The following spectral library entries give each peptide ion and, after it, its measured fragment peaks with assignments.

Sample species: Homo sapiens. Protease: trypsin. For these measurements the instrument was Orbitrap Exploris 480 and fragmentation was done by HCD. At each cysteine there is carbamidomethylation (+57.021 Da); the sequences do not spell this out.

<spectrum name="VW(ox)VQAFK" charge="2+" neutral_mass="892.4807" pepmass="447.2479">
<mz_array>120.081 129.102 130.065 130.086 136.076 141.066 147.113 149.023 149.045 151.042 159.065 159.076 167.034 167.055 175.087 175.119 187.071 187.108 201.123 223.064 225.043 227.293 227.301 228.134 231.098 260.197 274.155 285.123 288.203 294.181 302.150 326.984 341.018 343.015 344.994 359.028 361.025 365.219 366.177 369.154 388.708 391.201 397.714 429.089 431.086 438.242 493.276 521.313 573.277 578.298 578.827 592.346 598.335 627.333 636.341 684.342 776.410 794.419 798.389 828.497 897.457 913.416 1012.483 1125.571</mz_array>
<intensity_array>0.19 0.18 0.06 0.11 0.13 0.16 0.24 1.00 0.14 0.05 0.04 0.09 0.26 0.08 0.06 0.04 0.10 0.05 0.06 0.10 0.07 0.29 0.19 0.06 0.07 0.08 0.12 0.11 0.04 0.08 0.07 0.05 0.05 0.19 0.04 0.25 0.89 0.08 0.04 0.04 0.14 0.06 0.04 0.06 0.16 0.07 0.07 0.23 0.05 0.05 0.33 0.25 0.05 0.05 0.30 0.07 0.08 0.12 0.06 0.05 0.06 0.05 0.10 0.04</intensity_array>
<label>"imm. F" "y1-H2O" "" "y1-NH3" "" "" "y1" "" "" "" "" "" "" "" "" "" "" "" "" "" "" "" "" "" "" "" "a2" "" "" "y2" "b2" "" "" "" "" "" "" "y3" "" "" "" "" "y6++" "" "" "parent-H2O++" "y4" "" "" "" "" "y5" "" "" "" "" "" "y6" "" "" "" "" "" ""</label>
</spectrum>
Confidence: 0.90